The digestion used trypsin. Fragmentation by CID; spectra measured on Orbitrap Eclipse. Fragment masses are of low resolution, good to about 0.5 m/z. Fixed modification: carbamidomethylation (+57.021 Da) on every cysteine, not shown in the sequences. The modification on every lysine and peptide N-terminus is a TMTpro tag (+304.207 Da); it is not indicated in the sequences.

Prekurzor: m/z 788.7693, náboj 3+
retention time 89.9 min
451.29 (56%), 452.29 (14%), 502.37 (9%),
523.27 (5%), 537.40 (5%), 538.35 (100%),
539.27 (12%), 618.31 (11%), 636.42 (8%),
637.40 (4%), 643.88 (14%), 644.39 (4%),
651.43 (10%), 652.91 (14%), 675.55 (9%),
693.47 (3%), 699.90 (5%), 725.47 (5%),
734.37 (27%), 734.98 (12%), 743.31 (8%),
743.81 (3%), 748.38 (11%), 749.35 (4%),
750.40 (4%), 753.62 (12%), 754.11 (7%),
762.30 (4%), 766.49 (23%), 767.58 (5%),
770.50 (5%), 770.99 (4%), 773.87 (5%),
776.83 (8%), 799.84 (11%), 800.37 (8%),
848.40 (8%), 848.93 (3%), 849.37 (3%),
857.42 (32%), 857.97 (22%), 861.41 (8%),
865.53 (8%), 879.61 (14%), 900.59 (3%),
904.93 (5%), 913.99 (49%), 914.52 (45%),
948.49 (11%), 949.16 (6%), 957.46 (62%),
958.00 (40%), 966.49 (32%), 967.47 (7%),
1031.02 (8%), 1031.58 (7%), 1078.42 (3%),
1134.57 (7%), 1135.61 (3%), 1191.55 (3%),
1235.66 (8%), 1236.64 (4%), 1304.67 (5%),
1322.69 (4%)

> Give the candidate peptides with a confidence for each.
FALGGDTPATSYLDISK
Posterior probability: 0.99

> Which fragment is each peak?
y2 = 538.35, b16 2+ or y16 2+ = 957.46, y1 = 451.29, b15 2+ = 913.99, b14 2+ = 857.42, b7 = 966.49, b12-H2O 2+ = 734.37, y4 = 766.49, b11-H2O 2+ = 652.91, y5 = 879.61, y2 isotope = 539.27, b13 2+ = 799.84, b10 2+ or b3-H2O = 618.31, y4-H2O = 748.38, y3 = 651.43, b12 2+ = 743.31, b3 = 636.42, b6 = 865.53, b10 = 1235.66, b9 = 1134.57, b7 isotope = 967.47, y10 2+ = 699.90, b15-H2O 2+ = 904.93, y4 isotope = 767.58, b11-H2O = 1304.67, b2 = 523.27, y4-H2O isotope = 749.35, b10 isotope = 1236.64, b11 = 1322.69, b3 isotope = 637.40, b9 isotope = 1135.61, b4 = 693.47

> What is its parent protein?
biotin carboxylase (KY5_5057c, A0A291QF60), residues 48 to 64.

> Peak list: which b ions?
b2, b3, b4, b6, b7, b9, b10, b11, b12, b13, b14 and b15.

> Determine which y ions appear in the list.
y1, y2, y3, y4, y5 and y10.